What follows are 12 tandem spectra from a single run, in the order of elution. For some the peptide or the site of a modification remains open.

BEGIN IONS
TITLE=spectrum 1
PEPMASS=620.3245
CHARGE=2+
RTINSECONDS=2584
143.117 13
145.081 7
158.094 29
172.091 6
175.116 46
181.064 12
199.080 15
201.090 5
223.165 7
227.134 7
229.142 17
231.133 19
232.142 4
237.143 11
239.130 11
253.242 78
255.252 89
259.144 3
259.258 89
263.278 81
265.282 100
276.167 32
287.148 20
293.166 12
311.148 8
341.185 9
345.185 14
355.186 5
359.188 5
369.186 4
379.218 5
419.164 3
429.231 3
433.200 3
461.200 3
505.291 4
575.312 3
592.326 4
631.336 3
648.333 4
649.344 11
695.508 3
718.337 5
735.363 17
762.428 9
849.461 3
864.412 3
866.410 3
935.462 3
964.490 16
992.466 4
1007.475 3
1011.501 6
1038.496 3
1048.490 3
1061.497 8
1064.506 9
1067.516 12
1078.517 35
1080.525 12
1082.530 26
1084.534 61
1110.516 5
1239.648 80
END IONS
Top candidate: (tmtpro)-AESGLSDTR (confidence 99%)
Calculated mass: 1238.6427 Da | Mass error: -6.7 ppm | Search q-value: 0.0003
Fragment annotation: prec = 1239.648, y1 = 175.116, y2 = 276.167, y1-NH3 = 158.094, y5-H2O++ = 287.148, y7 = 735.363, b7 = 964.490, b4 = 649.344, b5 = 762.428, y7-NH3 = 718.337, b2 = 505.291, b3 = 592.326, y6 = 648.333, y8 = 864.412, b6 = 849.461, y2-NH3 = 259.144, y4-NH3 = 461.200, b4-H2O = 631.336

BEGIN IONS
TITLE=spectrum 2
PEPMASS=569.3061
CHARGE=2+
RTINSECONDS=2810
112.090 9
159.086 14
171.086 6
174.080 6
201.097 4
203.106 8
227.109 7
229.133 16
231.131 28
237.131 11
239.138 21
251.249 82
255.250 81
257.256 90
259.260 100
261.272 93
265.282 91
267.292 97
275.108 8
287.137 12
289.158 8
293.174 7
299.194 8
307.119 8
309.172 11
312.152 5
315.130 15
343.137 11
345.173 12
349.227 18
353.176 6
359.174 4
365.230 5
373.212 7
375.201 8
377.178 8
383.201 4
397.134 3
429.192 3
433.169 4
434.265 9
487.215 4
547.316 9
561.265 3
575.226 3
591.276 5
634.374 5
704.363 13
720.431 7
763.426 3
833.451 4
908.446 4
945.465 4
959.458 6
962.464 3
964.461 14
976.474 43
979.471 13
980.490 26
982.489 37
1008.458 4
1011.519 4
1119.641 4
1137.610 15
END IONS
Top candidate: (tmtpro)-ELSEAER (confidence 90%)
Calculated mass: 1136.5998 Da | Mass error: -1.9 ppm | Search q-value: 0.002
Fragment annotation: prec = 1137.610, y6 = 704.363, y2-NH3 = 287.137, b1 = 434.265, y3 = 375.201, b3 = 634.374, y5 = 591.276, y4-NH3 = 487.215, b4 = 763.426

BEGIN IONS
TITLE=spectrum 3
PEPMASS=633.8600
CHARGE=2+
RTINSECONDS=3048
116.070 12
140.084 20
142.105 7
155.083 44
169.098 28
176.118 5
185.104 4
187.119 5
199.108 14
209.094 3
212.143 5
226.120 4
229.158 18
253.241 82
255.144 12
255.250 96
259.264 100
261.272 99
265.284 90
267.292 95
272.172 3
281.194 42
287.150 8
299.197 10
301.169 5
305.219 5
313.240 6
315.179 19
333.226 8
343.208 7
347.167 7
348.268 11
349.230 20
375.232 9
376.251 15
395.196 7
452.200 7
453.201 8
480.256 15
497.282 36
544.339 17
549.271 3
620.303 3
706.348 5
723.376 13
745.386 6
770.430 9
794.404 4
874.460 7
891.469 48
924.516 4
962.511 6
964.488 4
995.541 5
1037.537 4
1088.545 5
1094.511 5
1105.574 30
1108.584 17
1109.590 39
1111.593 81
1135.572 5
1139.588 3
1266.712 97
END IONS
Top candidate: (tmtpro)-APAPEPGAPR (confidence 90%)
Calculated mass: 1265.7053 Da | Mass error: +0.1 ppm | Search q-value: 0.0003
Fragment annotation: prec = 1266.712, y9 = 891.469, y5 = 497.282, b3 = 544.339, y5-NH3 = 480.256, b1 = 376.251, y7 = 723.376, y2-NH3 = 255.144, b5 = 770.430, y3 = 343.208, b8 = 995.541, y7-NH3 = 706.348, y8 = 794.404, b7 = 924.516, y2 = 272.172

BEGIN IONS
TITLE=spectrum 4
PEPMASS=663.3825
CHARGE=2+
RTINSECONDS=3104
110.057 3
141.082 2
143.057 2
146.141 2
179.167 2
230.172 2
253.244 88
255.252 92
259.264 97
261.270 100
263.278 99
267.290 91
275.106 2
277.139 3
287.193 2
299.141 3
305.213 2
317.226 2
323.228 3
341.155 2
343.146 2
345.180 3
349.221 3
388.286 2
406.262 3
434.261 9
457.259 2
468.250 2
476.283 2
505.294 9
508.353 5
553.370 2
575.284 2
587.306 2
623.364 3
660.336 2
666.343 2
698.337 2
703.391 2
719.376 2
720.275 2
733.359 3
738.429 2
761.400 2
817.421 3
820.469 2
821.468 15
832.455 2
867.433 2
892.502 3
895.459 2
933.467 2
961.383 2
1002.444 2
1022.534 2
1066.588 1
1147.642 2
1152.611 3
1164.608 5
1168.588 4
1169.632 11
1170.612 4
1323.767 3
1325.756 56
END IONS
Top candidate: (tmtpro)-EAPTDGK(tmtpro) (confidence 85%); alternatively none of these (confidence 15%)
Calculated mass: 1324.7484 Da | Mass error: +1.6 ppm | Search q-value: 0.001
Fragment annotation: prec = 1325.756, y5 = 821.468, b2 = 505.294, b1 = 434.261, y6 = 892.502, y3 = 623.364, a1 = 406.262, whole tag = 305.213, b4 = 703.391

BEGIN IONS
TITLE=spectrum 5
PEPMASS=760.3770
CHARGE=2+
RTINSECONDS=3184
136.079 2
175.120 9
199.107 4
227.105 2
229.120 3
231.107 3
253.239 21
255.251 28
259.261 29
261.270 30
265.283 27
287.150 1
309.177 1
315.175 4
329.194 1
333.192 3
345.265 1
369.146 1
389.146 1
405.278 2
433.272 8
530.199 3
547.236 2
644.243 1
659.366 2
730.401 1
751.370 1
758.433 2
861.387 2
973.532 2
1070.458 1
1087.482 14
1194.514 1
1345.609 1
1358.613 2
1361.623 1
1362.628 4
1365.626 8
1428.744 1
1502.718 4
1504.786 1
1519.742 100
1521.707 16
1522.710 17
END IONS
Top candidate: (tmtpro)-QPEVTNPC(cam)DR (confidence 90%)
Calculated mass: 1518.7421 Da | Mass error: -1.8 ppm | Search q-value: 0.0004
Fragment annotation: prec = 1519.742, y9 = 1087.482, y1 = 175.120, b1 = 433.272, y4-NH3 = 530.199, y7 = 861.387, b6 = 973.532, a1 = 405.278, b3 = 659.366, y4 = 547.236, b4 = 758.433, prec-H2O++ = 751.370, y5-NH3 = 644.243, y9-NH3 = 1070.458

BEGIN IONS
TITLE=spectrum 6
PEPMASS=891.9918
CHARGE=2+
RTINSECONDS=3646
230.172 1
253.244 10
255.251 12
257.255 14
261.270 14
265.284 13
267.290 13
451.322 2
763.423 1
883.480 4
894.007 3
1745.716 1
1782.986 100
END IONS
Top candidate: (tmtpro)-NGETQEQLQK(tmtpro) (confidence 60%); alternatively none of these (confidence 40%)
Fragment annotation: prec = 1782.986, prec-NH3++ = 883.480, y1 = 451.322

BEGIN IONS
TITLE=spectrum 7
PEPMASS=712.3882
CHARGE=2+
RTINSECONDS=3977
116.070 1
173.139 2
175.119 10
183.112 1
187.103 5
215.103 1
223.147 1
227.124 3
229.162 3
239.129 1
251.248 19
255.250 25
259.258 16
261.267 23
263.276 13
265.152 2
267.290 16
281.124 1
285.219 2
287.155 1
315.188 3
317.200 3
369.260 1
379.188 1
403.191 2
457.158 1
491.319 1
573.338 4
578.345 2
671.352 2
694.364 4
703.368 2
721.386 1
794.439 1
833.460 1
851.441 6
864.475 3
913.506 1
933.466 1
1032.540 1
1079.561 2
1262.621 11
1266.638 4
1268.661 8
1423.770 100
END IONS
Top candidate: (tmtpro)-SVSSADVEVAR (confidence 90%)
Calculated mass: 1422.7639 Da | Mass error: -1.4 ppm | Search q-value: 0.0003
Fragment annotation: prec = 1423.770, y1 = 175.119, b6 = 851.441, y5 = 573.338, b3 = 578.345, b8 = 1079.561, y9 = 933.466, y10 = 1032.540, b2 = 491.319

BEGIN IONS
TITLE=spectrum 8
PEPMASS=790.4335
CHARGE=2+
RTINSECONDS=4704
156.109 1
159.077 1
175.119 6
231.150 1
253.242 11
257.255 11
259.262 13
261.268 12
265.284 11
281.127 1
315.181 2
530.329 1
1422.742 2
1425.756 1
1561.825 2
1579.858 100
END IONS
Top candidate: (tmtpro)-AATGSAGTEELLR (confidence 60%); alternatively none of these (confidence 40%)
Fragment annotation: prec = 1579.858, y1 = 175.119, y4 = 530.329

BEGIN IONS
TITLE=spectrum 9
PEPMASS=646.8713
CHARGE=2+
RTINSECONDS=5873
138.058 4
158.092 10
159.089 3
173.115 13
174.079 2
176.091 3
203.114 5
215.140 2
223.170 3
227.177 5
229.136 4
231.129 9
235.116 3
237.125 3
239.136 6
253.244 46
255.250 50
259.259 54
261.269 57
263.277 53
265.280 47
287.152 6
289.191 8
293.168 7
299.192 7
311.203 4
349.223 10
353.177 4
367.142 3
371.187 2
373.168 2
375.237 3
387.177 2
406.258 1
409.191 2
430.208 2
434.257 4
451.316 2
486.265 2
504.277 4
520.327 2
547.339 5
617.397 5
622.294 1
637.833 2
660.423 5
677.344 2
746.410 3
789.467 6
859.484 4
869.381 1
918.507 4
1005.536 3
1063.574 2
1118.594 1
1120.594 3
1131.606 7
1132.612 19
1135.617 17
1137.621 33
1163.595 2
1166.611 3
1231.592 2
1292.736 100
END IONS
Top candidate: (tmtpro)-EILEESLR (confidence 90%)
Calculated mass: 1291.7308 Da | Mass error: -2.1 ppm | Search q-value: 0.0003
Fragment annotation: prec = 1292.736, y1-NH3 = 158.092, b4 = 789.467, b3 = 660.423, b2 = 547.339, y4 = 504.277, y7 = 859.484, b1 = 434.257, b5 = 918.507, y6 = 746.410, y3 = 375.237, b6 = 1005.536, y4-H2O = 486.265, a1 = 406.258

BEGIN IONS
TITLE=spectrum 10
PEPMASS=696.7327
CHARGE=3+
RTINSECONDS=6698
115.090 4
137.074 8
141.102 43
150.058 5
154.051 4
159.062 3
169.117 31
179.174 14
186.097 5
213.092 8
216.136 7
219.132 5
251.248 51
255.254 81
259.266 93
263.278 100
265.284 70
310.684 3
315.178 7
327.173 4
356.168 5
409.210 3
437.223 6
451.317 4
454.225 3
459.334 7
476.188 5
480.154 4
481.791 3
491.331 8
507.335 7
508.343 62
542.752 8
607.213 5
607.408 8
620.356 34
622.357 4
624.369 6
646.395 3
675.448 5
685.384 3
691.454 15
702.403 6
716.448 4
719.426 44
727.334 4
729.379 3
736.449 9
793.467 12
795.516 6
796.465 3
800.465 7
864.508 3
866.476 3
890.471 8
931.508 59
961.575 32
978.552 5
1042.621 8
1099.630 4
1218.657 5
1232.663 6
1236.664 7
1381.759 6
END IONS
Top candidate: (tmtpro)-SVEVPDPVPAGEVGK(tmtpro) (confidence 99%)
Calculated mass: 2087.1760 Da | Mass error: +0.1 ppm | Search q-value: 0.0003
Fragment annotation: y2 = 508.343, b6 = 931.508, b4 = 719.426, b3 = 620.356, y7 = 961.575, y5 = 793.467, y4 = 736.449, y3 = 607.408, y8-H2O = 1042.621, y1 = 451.317, internal PAGEV = 454.225, internal VPDP = 409.210, y6 = 864.508, y11++ = 685.384

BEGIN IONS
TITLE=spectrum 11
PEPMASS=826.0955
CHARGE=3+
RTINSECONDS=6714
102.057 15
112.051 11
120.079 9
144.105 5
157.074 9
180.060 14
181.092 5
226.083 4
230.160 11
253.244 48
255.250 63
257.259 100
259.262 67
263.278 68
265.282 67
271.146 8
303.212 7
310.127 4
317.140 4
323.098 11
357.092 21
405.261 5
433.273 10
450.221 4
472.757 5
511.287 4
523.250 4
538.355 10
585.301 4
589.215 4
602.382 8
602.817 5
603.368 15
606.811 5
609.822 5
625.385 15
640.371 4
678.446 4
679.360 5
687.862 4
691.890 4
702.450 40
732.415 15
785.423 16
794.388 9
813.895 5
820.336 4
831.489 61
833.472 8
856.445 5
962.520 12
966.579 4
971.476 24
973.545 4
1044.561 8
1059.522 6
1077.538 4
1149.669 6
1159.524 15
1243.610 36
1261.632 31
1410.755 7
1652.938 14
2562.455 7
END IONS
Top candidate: (tmtpro)-QEGLTEDTTLLDAC(cam)SSK(tmtpro) (confidence 99%)
Calculated mass: 2475.2660 Da | Mass error: -0.5 ppm | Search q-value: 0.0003
Fragment annotation: b9-H2O = 1261.632, y6 = 971.476, y4 = 785.423, y3 = 625.385, b4 = 732.415, b6 = 962.520, y2 = 538.355, b1 = 433.273, b5 = 833.472, b7-H2O = 1059.522, y12-NH3++ = 813.895, y5 = 856.445, b7 = 1077.538

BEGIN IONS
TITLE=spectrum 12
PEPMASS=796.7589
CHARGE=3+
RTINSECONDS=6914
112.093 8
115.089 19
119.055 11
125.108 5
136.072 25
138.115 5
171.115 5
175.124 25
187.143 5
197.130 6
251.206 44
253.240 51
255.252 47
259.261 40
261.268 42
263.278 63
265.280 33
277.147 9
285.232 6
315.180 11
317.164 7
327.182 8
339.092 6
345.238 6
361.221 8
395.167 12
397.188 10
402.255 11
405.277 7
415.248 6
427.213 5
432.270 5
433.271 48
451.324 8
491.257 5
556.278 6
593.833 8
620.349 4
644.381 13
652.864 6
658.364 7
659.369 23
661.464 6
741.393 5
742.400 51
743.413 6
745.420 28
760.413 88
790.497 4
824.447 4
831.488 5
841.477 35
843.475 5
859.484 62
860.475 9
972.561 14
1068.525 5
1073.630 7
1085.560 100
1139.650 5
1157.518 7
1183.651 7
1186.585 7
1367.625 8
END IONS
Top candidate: (tmtpro)-QPETVLTETPQDTIELNR (confidence 99%)
Calculated mass: 2387.2505 Da | Mass error: +1.8 ppm | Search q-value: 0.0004
Fragment annotation: y9 = 1085.560, b4 = 760.413, b5 = 859.484, b4-H2O = 742.400, b1 = 433.271, b5-H2O = 841.477, y6 = 745.420, b3 = 659.369, b6 = 972.561, y5 = 644.381, b7 = 1073.630, y10 = 1186.585, a1 = 405.277, a5 = 831.488, y9-NH3 = 1068.525

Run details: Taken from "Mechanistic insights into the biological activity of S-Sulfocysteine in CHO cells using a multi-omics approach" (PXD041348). In terms of species, the sample is from Cricetulus griseus. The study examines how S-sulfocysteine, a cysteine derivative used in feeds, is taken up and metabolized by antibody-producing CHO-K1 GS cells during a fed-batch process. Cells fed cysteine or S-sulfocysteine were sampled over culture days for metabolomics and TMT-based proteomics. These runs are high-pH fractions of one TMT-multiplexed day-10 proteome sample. Experimental condition: run type: fraction series; strain: CHO-K1 GS; material: cells; extract: tryptic peptides, high pH reversed-phase fraction; fraction: fraction 1. Proteins were digested with trypsin. MS used: timsTOF Pro.